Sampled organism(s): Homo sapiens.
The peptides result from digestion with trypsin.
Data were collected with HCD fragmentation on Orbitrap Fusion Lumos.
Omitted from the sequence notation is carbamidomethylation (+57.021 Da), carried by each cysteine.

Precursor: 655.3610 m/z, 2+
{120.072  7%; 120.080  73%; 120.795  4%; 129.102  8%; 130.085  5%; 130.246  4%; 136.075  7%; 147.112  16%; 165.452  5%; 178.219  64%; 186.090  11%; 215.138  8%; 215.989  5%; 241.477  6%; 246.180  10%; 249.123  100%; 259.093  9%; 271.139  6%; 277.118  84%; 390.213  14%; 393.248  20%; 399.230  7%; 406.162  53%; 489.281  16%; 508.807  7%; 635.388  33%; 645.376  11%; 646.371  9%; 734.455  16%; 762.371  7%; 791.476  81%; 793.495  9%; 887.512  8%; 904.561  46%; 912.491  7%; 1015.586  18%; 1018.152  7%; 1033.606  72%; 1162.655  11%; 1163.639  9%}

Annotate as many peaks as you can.
147.112 = y1+ +K, 246.180 = y2+ +V, 393.248 = y3+ +F, 635.388 = y4+ +K[GG], 734.455 = y5+ +V, 791.476 = y6+ +G, 904.561 = y7+ +L, 1033.606 = y8+ +E, 1162.655 = y9+ +E, 277.118 = b2+ +FE, 406.162 = b3+ +E, 129.102 = y1-H2O+, 130.085 = y1-NH3+, 1015.586 = y8-H2O+, 249.123 = a2+, 259.093 = internal EE, 390.213 = internal K[GG]F, 489.281 = internal VK[GG]F, 120.080 = imm(F)

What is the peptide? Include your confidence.
#1 FEELGVK[GG]FVK, high

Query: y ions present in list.
y1, y2, y3, y4, y5, y6, y7, y8 and y9.

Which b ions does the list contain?
b2 and b3.